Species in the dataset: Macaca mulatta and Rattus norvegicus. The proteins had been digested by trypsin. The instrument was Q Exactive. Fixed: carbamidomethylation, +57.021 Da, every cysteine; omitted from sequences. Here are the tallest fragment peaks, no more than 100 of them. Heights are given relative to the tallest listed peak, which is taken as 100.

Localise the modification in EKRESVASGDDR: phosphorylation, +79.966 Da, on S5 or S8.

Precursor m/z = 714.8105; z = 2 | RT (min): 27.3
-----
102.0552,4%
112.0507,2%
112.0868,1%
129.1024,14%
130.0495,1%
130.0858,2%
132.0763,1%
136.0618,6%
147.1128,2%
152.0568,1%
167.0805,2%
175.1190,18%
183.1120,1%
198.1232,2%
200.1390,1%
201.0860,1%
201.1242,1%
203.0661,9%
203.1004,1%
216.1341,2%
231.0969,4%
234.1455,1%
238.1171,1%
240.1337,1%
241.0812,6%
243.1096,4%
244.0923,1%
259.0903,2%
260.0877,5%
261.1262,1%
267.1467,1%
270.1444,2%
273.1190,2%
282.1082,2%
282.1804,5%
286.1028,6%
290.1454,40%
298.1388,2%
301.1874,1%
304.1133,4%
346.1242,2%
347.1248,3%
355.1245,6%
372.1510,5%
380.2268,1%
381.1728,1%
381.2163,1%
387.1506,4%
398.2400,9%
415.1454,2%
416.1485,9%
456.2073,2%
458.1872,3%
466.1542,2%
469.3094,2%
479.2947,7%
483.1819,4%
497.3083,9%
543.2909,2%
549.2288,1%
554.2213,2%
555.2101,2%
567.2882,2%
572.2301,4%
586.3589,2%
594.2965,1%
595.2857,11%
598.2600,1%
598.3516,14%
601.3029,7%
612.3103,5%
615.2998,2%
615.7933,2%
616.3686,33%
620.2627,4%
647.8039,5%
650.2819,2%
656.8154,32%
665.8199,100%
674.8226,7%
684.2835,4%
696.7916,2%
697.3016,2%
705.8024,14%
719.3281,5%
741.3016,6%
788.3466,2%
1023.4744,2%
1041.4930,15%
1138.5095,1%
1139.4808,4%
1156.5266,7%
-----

Fits S5, not S8: y5 at 549.2288, y6 at 620.2627 and y7 at 719.3281. It is on S5, making the peptide EKRES[Phospho]VASGDDR.

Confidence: very strong
Labelled peaks: a1 = 102.0552 | imm. R-NH3 = 112.0868 | y1 = 175.1190 | b2-H2O = 240.1337 | internal-SGD = 260.0877 | y2-NH3 = 273.1190 | y2 = 290.1454 | b4 = 543.2909 | y5 = 549.2288 | y11-H3PO4++ = 601.3029 | b5-H3PO4 = 612.3103 | y6 = 620.2627 | y11++ = 650.2819 | parent-H3PO4++ = 665.8199 | parent-H2O++ = 705.8024 | y7 = 719.3281 | y8-H3PO4 = 788.3466 | b10-H3PO4 = 1041.4930 | b10 = 1139.4808 | b11-H3PO4 = 1156.5266